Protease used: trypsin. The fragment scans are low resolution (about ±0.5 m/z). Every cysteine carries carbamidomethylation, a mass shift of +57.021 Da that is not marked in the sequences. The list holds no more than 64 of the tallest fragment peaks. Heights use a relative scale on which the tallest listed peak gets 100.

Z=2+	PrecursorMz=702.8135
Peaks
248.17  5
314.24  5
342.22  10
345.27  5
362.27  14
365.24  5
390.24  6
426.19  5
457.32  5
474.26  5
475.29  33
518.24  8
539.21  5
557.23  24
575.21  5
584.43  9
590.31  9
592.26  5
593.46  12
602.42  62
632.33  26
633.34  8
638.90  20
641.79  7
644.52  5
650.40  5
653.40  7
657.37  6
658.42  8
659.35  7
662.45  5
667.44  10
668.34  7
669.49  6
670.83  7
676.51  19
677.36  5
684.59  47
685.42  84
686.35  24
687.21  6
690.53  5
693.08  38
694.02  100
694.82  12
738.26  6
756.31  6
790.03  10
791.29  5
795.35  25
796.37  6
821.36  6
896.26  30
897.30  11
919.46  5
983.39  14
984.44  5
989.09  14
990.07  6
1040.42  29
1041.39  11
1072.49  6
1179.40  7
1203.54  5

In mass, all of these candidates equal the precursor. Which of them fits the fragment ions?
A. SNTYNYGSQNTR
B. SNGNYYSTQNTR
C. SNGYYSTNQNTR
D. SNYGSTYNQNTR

D - SNYGSTYNQNTR.

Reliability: 99%
Ion assignments:
| m/z | ion |
|---|---|
| 694.02 | precursor-H2O++ |
| 602.42 | y10++ |
| 896.26 | y7 |
| 1040.42 | y9 |
| 632.33 | y5 |
| 795.35 | y6 |
| 983.39 | y8 |
| 593.46 | y10-H2O++ |
| 897.30 | y7 13C |
| 1041.39 | y9 13C |
| 518.24 | y4 |
| 633.34 | y5 13C |
| 390.24 | y3 |
| 796.37 | y6 13C |
| 756.31 | b7-NH3 |
| 592.26 | b6-H2O |
| 984.44 | y8 13C |
| 365.24 | b3 |
| 1203.54 | y10 |